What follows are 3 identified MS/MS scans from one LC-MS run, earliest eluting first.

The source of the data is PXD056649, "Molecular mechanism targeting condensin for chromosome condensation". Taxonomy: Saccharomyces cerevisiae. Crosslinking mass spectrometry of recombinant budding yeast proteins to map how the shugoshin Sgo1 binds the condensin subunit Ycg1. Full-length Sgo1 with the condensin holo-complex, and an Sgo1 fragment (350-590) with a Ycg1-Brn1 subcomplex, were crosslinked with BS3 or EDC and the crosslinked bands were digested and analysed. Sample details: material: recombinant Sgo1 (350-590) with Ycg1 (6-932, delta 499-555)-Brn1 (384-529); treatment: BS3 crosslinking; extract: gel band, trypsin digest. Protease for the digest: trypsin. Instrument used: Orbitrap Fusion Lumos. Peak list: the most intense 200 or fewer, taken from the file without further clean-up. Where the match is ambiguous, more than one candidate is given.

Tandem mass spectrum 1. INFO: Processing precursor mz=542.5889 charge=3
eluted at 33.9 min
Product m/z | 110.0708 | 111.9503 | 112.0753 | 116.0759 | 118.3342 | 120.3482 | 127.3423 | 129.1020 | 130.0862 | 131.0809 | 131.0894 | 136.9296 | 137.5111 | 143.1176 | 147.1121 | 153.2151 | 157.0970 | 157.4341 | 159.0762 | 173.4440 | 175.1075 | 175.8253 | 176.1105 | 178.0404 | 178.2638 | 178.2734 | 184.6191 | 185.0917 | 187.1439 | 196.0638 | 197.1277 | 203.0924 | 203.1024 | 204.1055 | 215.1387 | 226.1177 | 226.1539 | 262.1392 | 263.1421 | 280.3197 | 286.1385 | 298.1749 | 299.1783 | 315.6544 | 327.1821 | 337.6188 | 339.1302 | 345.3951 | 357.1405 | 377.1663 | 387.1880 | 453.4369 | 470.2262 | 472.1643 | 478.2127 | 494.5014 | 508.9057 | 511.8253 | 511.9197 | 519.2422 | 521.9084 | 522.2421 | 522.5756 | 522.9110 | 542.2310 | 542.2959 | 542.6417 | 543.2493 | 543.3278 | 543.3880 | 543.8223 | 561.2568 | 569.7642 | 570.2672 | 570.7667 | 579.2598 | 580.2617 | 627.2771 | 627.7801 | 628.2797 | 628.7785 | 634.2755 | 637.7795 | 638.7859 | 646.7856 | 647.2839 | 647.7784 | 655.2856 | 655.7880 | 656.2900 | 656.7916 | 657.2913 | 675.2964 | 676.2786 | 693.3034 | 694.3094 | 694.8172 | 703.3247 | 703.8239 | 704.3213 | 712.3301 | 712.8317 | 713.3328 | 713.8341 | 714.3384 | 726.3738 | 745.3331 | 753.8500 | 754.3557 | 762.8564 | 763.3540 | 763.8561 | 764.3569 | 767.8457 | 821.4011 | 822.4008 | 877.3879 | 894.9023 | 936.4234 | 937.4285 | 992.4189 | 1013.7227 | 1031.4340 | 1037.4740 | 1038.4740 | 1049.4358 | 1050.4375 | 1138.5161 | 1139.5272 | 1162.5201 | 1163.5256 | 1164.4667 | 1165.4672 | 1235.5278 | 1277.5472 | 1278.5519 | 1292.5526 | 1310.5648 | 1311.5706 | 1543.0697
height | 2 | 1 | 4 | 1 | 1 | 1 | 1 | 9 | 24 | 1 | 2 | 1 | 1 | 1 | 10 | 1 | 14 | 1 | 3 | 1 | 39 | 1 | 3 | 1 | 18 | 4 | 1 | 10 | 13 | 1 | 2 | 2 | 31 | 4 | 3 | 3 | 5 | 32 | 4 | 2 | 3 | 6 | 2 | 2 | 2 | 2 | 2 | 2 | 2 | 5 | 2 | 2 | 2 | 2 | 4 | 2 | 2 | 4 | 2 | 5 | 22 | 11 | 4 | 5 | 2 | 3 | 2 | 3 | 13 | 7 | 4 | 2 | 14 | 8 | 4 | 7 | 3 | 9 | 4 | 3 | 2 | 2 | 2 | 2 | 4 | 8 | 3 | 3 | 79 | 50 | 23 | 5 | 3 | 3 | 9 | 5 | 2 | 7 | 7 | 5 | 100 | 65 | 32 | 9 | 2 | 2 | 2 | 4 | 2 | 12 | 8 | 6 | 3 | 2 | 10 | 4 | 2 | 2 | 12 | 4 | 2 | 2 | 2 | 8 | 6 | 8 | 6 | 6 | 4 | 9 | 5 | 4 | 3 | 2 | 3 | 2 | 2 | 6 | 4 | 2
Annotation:
y1 147.1121
y2 262.1392
y3 377.1663
y4 478.2127
y5 579.2598
y6 693.3034
y7 821.4011
y8 936.4234
y9 1037.4740
y9++ 519.2422
y10 1138.5161
y10++ 569.7642
y11++ 627.2771
y12 1310.5648
y12++ 655.7880
y13++ 712.3301
y14++ 762.8564
y14+++ 508.9057
b2 203.1024
y1-H2O 129.1020
y1-NH3 130.0862
y5-H2O 561.2568
y6-H2O 675.2964
y6-NH3 676.2786
y11-H2O 1235.5278
y12-H2O 1292.5526
y12-H2O++ 646.7856
y13-H2O++ 703.3247
y14-H2O++ 753.8500
b2-H2O 185.0917
b3-H2O 298.1749
b5-H2O 470.2262
a2 175.1075
int(TI-CO) 187.1439
int(TI-H2O) 197.1277
int(TI) 215.1387
int(IGD) 286.1385
int(TIGD) 387.1880
y1-NH3 isotope 131.0894
a2 isotope 176.1105
b2 isotope 204.1055
y2 isotope 263.1421
b3-H2O isotope 299.1783
y10++ isotope 570.2672
y10++ 2nd isotope 570.7667
y5 isotope 580.2617
y11++ isotope 627.7801
y11++ 2nd isotope 628.2797
y11++ 3rd isotope 628.7785
y12++ isotope 656.2900
y12++ 2nd isotope 656.7916
y12++ 3rd isotope 657.2913
y6 isotope 694.3094
y13-H2O++ isotope 703.8239
y13-H2O++ 2nd isotope 704.3213
y13++ isotope 712.8317
y13++ 2nd isotope 713.3328
y13++ 3rd isotope 713.8341
y14-H2O++ isotope 754.3557
y14++ isotope 763.3540
y14++ 2nd isotope 763.8561
y14++ 3rd isotope 764.3569
y7 isotope 822.4008
y8 isotope 937.4285
y9 isotope 1038.4740
y10 isotope 1139.5272
y12 isotope 1311.5706
Hits:
#1 TTIGDTTDKNTTDDK (99%)
Theoretical neutral mass: 1624.7428 Da; Precursor mass error: +1.3 ppm; Bonds covered: 14 of 14

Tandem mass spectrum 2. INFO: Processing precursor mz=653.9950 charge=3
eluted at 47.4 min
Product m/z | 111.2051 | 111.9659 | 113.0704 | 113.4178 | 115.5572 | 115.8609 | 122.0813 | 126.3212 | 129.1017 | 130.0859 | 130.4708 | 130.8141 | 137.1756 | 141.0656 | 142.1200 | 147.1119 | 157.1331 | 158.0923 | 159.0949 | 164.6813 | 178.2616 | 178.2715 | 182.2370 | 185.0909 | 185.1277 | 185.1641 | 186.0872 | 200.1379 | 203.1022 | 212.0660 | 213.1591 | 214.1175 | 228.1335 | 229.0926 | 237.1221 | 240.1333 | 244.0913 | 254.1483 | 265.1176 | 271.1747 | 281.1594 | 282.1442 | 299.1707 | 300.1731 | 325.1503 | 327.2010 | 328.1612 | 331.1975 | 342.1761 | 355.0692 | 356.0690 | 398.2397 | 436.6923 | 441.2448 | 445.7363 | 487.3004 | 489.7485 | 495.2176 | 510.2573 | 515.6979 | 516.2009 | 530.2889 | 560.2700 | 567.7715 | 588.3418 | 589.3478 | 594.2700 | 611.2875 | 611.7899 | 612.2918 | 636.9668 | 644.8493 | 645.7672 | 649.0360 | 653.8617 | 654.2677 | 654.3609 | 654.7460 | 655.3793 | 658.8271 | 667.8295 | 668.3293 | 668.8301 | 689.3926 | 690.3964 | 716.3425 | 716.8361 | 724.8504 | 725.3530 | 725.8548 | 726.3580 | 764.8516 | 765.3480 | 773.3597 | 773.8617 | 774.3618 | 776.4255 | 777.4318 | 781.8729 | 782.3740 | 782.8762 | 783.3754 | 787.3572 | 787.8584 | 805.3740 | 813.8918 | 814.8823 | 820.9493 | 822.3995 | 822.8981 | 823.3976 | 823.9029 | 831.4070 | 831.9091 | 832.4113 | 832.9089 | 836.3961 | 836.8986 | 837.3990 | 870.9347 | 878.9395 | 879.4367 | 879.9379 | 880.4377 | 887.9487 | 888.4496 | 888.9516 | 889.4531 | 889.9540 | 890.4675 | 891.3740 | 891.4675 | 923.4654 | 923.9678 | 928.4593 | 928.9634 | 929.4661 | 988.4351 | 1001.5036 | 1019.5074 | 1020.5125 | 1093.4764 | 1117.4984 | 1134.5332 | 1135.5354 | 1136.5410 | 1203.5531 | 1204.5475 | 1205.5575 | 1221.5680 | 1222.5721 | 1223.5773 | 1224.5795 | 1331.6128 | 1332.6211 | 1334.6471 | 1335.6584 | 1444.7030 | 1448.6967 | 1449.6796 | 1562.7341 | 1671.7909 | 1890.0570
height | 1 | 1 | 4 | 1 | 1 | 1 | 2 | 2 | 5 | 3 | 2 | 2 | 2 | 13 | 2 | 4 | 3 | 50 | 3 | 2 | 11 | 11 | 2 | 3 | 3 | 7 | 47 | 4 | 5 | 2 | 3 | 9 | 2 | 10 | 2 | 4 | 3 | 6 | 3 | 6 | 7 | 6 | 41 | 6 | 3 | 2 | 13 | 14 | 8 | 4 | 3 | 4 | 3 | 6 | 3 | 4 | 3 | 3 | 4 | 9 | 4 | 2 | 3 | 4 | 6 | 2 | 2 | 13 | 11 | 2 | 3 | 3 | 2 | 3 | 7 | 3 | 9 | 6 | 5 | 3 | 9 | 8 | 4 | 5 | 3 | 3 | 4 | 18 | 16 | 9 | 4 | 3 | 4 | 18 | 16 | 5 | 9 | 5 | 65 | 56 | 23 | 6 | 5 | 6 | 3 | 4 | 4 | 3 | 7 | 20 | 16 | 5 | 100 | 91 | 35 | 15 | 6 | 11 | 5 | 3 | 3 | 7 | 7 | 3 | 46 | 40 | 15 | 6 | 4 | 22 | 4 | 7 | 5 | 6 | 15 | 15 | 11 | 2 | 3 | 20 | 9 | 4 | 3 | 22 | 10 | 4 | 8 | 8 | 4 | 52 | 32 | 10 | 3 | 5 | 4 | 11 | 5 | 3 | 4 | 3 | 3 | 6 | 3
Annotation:
y1 147.1119
y3 331.1975
y4 487.3004
y5 588.3418
y6 689.3926
y7 776.4255
y8 890.4675
y8++ 445.7363
y9 1019.5074
y9++ 510.2573
y10 1134.5332
y10++ 567.7715
y11 1221.5680
y11++ 611.2875
y12 1334.6471
y12++ 667.8295
y13 1448.6967
y13++ 724.8504
y14 1562.7341
y14++ 781.8729
y15++ 831.4070
y16++ 887.9487
y17++ 923.4654
b2 186.0872
b3 299.1707
b4 398.2397
y1-H2O 129.1017
y1-NH3 130.0859
y9-H2O 1001.5036
y11-H2O 1203.5531
y11-NH3 1204.5475
y12-H2O++ 658.8271
y13-NH3++ 716.3425
y14-NH3++ 773.3597
y15-H2O++ 822.3995
y15-NH3++ 822.8981
y16-H2O++ 878.9395
y16-NH3++ 879.4367
b3-H2O 281.1594
b3-NH3 282.1442
a2 158.0923
a3 271.1747
int(AI-CO) 157.1331
int(PS) 185.0909
int(AI) 185.1277
int(IV-CO) 185.1641
int(NL-CO) 200.1379
int(TT) 203.1022
int(IV) 213.1591
int(VN) 214.1175
int(NL) 228.1335
int(NN) 229.0926
int(EN) 244.0913
int(IVN) 327.2010
int(VNN) 328.1612
int(NNL) 342.1761
int(IVNN) 441.2448
a2 isotope 159.0949
b3 isotope 300.1731
y5 isotope 589.3478
y11++ isotope 611.7899
y11++ 2nd isotope 612.2918
y12++ isotope 668.3293
y12++ 2nd isotope 668.8301
y6 isotope 690.3964
y13++ isotope 725.3530
y13++ 2nd isotope 725.8548
y13++ 3rd isotope 726.3580
y14-NH3++ isotope 773.8617
y14-NH3++ 2nd isotope 774.3618
y7 isotope 777.4318
y14++ isotope 782.3740
y14++ 2nd isotope 782.8762
y14++ 3rd isotope 783.3754
y15-NH3++ isotope 823.3976
y15-NH3++ 2nd isotope 823.9029
y15++ isotope 831.9091
y15++ 2nd isotope 832.4113
y15++ 3rd isotope 832.9089
y16-NH3++ isotope 879.9379
y16-NH3++ 2nd isotope 880.4377
y16++ isotope 888.4496
y16++ 2nd isotope 888.9516
y16++ 3rd isotope 889.4531
y8 isotope 891.4675
y17++ isotope 923.9678
y9 isotope 1020.5125
y10 isotope 1135.5354
y10 2nd isotope 1136.5410
y11-NH3 isotope 1205.5575
y11 isotope 1222.5721
y11 2nd isotope 1223.5773
y11 3rd isotope 1224.5795
y12 isotope 1335.6584
Hits:
#1 NAIVNNLSDENSTTRPSK (99%)
Theoretical neutral mass: 1958.9657 Da; Precursor mass error: -1.3 ppm; Bonds covered: 16 of 17

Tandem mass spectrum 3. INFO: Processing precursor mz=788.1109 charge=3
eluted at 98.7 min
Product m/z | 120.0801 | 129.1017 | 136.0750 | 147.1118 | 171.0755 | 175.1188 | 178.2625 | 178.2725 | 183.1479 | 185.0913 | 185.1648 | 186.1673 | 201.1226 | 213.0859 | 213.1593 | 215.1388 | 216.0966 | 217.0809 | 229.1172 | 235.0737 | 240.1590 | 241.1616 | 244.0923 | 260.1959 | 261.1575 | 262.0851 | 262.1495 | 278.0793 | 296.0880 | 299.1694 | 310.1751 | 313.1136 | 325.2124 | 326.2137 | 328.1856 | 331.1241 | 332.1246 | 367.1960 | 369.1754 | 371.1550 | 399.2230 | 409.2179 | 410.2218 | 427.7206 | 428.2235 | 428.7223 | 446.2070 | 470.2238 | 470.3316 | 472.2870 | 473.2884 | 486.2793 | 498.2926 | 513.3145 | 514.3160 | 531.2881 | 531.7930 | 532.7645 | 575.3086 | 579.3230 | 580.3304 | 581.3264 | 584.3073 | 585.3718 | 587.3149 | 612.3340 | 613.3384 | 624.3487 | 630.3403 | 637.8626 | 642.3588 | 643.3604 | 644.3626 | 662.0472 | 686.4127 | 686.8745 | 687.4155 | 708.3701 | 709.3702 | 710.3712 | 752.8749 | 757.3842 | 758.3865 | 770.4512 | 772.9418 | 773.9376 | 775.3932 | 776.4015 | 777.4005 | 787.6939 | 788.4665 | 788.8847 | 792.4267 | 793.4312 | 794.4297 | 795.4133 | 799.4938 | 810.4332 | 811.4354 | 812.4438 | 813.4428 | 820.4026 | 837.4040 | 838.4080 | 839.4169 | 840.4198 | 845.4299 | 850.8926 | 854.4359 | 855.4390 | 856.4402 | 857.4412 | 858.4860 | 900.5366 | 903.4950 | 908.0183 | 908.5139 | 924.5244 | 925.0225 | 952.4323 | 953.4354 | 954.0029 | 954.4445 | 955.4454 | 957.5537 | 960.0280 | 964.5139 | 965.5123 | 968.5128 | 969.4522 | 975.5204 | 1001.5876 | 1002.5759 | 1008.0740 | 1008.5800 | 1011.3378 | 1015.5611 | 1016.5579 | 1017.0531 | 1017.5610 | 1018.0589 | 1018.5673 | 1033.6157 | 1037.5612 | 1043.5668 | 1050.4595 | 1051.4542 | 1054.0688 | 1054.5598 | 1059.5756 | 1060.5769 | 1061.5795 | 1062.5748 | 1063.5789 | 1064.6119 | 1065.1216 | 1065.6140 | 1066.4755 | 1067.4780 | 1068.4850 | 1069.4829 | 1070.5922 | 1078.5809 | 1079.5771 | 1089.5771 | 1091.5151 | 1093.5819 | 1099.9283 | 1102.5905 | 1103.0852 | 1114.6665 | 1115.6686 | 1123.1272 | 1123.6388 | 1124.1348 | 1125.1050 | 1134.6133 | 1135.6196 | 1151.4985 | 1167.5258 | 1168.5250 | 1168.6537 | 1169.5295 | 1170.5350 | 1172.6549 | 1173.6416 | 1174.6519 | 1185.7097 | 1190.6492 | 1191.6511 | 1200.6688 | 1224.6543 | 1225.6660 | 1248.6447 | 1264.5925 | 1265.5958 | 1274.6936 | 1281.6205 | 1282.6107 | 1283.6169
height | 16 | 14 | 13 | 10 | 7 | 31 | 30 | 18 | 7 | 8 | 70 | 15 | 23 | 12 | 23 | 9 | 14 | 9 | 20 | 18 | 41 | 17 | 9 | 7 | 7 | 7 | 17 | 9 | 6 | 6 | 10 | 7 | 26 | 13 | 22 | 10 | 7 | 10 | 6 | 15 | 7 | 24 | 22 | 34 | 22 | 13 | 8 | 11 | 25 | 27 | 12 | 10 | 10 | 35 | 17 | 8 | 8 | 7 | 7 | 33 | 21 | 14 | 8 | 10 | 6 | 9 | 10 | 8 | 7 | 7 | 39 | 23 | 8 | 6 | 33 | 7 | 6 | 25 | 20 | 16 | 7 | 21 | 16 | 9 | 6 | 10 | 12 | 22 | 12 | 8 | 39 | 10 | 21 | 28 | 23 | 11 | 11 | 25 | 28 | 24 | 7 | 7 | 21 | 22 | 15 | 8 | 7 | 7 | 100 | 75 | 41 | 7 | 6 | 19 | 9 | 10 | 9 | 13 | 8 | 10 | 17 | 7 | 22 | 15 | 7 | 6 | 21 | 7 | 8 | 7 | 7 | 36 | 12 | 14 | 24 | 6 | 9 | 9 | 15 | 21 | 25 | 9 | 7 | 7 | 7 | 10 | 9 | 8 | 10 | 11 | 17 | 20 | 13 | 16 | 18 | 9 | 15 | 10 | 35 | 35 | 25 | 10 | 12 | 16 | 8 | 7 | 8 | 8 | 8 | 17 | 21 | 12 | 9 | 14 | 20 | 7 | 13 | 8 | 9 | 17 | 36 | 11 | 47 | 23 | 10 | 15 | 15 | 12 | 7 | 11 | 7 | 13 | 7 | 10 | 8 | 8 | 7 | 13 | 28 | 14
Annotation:
y1 147.1118
y2 260.1959
y4 470.3316
y6 686.4127
y7 799.4938
y8 900.5366
y9 1001.5876
y10 1114.6665
y11 1185.7097
y15++ 858.4860
y16++ 908.0183
y17++ 957.5537
y18++ 1008.0740
y19++ 1064.6119
b2 235.0737
b9++ 532.7645
b11 1248.6447
y1-H2O 129.1017
b2-CH4SO 171.0755
y6 isotope 687.4155
y16++ isotope 908.5139
y18++ isotope 1008.5800
y19++ isotope 1065.1216
y19++ 2nd isotope 1065.6140
y10 isotope 1115.6686
Hits:
#1 SM[+15.9949]LTVVRNM[+15.9949]LALTTLSEPLIK (90%)
Theoretical neutral mass: 2361.3011 Da; Precursor mass error: +4.1 ppm; Bonds covered: 15 of 20